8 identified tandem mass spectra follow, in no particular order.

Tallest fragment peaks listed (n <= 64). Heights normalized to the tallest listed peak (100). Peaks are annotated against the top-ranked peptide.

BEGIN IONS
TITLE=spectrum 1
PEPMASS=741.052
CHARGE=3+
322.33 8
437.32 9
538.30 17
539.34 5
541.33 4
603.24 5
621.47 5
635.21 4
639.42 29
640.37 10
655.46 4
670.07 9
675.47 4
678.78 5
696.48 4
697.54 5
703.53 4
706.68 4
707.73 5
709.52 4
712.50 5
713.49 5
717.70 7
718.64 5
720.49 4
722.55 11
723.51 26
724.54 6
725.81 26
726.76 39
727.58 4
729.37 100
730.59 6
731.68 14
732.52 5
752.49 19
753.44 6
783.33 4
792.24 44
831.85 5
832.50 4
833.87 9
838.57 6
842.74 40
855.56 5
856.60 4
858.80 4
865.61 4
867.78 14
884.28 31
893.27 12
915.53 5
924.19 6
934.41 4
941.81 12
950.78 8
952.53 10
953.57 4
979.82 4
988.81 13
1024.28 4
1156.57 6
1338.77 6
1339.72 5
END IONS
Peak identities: 322.33: y(2), 437.32: y(3), 538.30: y(4), 639.42: y(5), 752.49: y(6), 865.61: y(7), 952.53: y(8), 541.33: b(5), 655.46: b(6), 855.56: b(8), 1156.57: b(11), 792.24: b(15)^2, 842.74: b(16)^2, 893.27: b(17)^2, 950.78: b(18)^2, 1024.28: b(19)^2, 621.47: y(5)-H2O, 731.68: y(13)-H2O^2, 988.81: y(18)-H2O^2, 838.57: b(8)-NH3, 1338.77: b(13)-H2O, 670.07: b(13)-H2O^2, 726.76: b(14)-H2O^2, 884.28: b(17)-H2O^2, 941.81: b(18)-H2O^2, 539.34: y(4) 13C, 640.37: y(5) 13C, 753.44: y(6) 13C, 953.57: y(8) 13C
Potential peptides:
- LNELANSIADDISLLTTDFR [99%]

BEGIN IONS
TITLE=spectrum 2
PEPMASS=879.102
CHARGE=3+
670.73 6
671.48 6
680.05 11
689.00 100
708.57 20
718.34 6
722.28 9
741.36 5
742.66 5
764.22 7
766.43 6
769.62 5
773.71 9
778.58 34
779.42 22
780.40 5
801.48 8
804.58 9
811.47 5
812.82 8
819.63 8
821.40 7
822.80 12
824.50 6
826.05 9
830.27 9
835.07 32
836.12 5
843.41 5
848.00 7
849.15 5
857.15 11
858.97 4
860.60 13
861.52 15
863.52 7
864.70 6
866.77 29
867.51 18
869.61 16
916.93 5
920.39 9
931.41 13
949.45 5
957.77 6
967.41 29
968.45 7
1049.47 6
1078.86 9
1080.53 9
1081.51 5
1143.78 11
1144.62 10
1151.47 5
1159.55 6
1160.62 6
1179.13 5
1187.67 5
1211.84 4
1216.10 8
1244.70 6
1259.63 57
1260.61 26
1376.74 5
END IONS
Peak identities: 722.28: y(6), 967.41: y(9), 1080.53: y(10), 1151.47: y(11), 1376.74: y(13), 689.00: y(13)^2, 1049.47: b(9), 1259.63: b(11), 778.58: b(14)^2, 835.07: b(15)^2, 1078.86: b(20)^2, 1187.67: b(22)^2, 680.05: y(13)-H2O^2, 801.48: b(7)-H2O, 826.05: b(15)-H2O^2, 869.61: b(16)-H2O^2, 968.45: y(9) 13C, 1081.51: y(10) 13C, 1260.61: b(11) 13C
Potential peptides:
- ALLTWHPDDPIPQAISTGNQMSSR [99%]

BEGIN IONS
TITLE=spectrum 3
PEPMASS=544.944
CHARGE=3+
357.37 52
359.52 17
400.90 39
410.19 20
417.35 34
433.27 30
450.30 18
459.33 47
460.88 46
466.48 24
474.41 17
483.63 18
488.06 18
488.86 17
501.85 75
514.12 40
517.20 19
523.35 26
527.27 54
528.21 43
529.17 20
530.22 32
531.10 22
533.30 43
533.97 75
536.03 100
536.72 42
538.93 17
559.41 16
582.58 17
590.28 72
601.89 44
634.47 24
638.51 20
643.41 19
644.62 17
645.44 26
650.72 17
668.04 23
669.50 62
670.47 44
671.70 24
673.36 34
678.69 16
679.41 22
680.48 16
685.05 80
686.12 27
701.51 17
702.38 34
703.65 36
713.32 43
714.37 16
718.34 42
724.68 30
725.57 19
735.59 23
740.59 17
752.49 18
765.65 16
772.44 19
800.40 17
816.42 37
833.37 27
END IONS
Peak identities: 713.32: y(6), 800.40: y(7), 400.90: y(7)^2, 466.48: y(8)^2, 559.41: y(9)^2, 643.41: y(11)^2, 702.38: b(6), 833.37: b(7), 417.35: b(7)^2, 460.88: b(8)^2, 714.37: y(6) 13C
Potential peptides:
- LYAPAWMSPEALQR [90%]

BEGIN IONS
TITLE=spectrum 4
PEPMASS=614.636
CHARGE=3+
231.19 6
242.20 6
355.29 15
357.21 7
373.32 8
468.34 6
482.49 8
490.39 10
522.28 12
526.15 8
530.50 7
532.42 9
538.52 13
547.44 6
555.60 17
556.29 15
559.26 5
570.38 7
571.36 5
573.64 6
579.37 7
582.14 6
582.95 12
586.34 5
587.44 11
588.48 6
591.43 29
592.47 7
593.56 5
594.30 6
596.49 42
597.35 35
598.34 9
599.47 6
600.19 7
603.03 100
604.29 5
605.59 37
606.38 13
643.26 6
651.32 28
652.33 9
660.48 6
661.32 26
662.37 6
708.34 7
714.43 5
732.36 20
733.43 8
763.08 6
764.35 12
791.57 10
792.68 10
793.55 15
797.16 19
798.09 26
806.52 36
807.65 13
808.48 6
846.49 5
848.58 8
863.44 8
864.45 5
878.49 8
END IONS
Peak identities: 522.28: y(4), 651.32: y(5), 764.35: y(6), 878.49: y(7), 490.39: y(8)^2, 591.43: y(10)^2, 763.08: y(13)^2, 806.52: y(14)^2, 231.19: b(2), 661.32: b(6), 732.36: b(7), 863.44: b(8), 596.49: b(11)^2, 791.57: b(14)^2, 848.58: b(15)^2, 643.26: b(6)-H2O, 587.44: b(11)-H2O^2, 652.33: y(5) 13C, 662.37: b(6) 13C, 733.43: b(7) 13C, 864.45: b(8) 13C
Potential peptides:
- VMSPFVAMTNIENFNK [99%]

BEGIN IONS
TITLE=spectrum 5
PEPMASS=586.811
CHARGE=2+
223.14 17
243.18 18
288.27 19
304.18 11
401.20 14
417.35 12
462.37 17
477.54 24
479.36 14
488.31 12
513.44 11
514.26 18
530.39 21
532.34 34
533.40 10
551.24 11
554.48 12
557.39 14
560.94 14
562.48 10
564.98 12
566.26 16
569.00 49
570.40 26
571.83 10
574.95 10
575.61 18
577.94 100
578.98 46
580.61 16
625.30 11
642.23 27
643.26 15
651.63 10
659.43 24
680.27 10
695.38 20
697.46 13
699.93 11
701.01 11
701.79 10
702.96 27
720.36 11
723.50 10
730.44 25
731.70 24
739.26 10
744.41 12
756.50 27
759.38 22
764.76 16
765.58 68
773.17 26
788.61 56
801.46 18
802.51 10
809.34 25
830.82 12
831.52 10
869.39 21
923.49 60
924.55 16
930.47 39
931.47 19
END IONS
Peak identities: 304.18: y(2), 417.35: y(3), 530.39: y(4), 659.43: y(5), 730.44: y(6), 801.46: y(7), 930.47: y(8), 243.18: b(2), 514.26: b(5), 756.50: b(7), 625.30: b(6)-H2O, 577.94: precursor-H2O^2, 802.51: y(7) 13C, 931.47: y(8) 13C
Potential peptides:
- LEEAAELIER [99%]

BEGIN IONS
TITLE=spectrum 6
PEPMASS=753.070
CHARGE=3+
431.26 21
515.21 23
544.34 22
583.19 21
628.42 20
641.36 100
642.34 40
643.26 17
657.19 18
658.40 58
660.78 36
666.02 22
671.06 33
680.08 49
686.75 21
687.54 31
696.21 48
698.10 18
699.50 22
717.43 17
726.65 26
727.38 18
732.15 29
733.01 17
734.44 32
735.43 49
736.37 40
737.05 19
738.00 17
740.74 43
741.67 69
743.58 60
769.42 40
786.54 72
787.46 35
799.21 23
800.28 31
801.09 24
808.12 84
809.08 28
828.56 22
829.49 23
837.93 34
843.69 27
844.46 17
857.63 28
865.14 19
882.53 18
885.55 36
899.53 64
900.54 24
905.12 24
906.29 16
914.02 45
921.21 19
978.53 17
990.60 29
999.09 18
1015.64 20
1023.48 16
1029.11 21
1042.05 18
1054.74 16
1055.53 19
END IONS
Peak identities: 431.26: y(3), 544.34: y(4), 658.40: y(5), 786.54: y(6), 837.93: y(15)^2, 800.28: b(15)^2, 857.63: b(16)^2, 914.02: b(17)^2, 1042.05: b(19)^2, 680.08: y(12)^2 or b(13)^2, 882.53: b(8)-NH3 or y(7)-NH3, 899.53: y(7) or b(8), 787.46: y(6) 13C
Potential peptides:
- LKDIIDSNPFGSALQNLQQR [99%]

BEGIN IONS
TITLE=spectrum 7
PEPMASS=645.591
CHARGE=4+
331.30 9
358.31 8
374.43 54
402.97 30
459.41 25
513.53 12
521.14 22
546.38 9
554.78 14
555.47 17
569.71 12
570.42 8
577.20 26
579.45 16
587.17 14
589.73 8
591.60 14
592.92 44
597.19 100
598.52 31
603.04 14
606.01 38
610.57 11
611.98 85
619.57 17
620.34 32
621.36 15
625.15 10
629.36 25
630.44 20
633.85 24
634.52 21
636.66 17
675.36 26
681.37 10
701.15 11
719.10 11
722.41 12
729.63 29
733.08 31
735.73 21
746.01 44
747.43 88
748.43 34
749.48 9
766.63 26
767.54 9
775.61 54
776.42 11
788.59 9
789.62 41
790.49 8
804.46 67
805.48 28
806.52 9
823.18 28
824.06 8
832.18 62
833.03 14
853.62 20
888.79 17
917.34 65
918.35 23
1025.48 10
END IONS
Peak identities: 579.45: y(5), 747.43: y(7), 374.43: y(7)^2, 804.46: y(8), 402.97: y(8)^2, 459.41: y(9)^2, 636.66: y(12)^2, 853.62: b(7), 597.19: b(10)^2, 719.10: b(12)^2, 775.61: b(13)^2, 832.18: b(14)^2, 888.79: b(15)^2, 570.42: y(16)-H2O^3, 620.34: b(5)-H2O, 917.34: y(9) or b(16)^2, 621.36: b(5)-H2O 13C, 748.43: y(7) 13C, 805.48: y(8) 13C
Potential peptides:
- EFVYVSQDPKDQLLLGPAYATPK [99%]

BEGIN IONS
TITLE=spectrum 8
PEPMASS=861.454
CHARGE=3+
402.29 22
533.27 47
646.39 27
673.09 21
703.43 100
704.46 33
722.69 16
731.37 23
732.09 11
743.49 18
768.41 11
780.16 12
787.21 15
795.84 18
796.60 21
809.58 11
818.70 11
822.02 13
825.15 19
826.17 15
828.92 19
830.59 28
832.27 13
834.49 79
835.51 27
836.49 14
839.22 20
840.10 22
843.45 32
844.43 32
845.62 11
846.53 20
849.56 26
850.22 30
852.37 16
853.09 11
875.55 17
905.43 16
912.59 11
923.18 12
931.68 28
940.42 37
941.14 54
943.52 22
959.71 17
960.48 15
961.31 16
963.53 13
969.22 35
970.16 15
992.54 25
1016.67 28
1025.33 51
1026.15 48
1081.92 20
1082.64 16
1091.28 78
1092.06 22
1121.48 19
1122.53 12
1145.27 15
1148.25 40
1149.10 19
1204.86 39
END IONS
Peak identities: 402.29: y(3), 533.27: y(4), 646.39: y(5), 703.43: y(6), 834.49: y(7), 905.43: y(8), 992.54: y(9), 1121.48: y(10), 731.37: b(12)^2, 940.42: b(16)^2, 969.22: b(17)^2, 1025.33: b(18)^2, 1091.28: b(19)^2, 1148.25: b(20)^2, 1204.86: b(21)^2, 673.09: b(11)-H2O^2, 830.59: b(14)-H2O^2, 931.68: b(16)-H2O^2, 1016.67: b(18)-H2O^2, 704.46: y(6) 13C, 835.51: y(7) 13C, 1122.53: y(10) 13C
Potential peptides:
- QLETRPFLITYVESAMGLMNLR [90%]

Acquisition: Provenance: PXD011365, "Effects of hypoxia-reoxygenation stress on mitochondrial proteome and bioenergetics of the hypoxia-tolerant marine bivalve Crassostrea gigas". Source organism: Magallana gigas. Sample conditions: material: gill mitochondria; extract: phosphoprotein-enriched mitochondrial proteins. The enzyme used for digestion was trypsin. Low-resolution MS/MS; allow 0.5 m/z on fragment masses.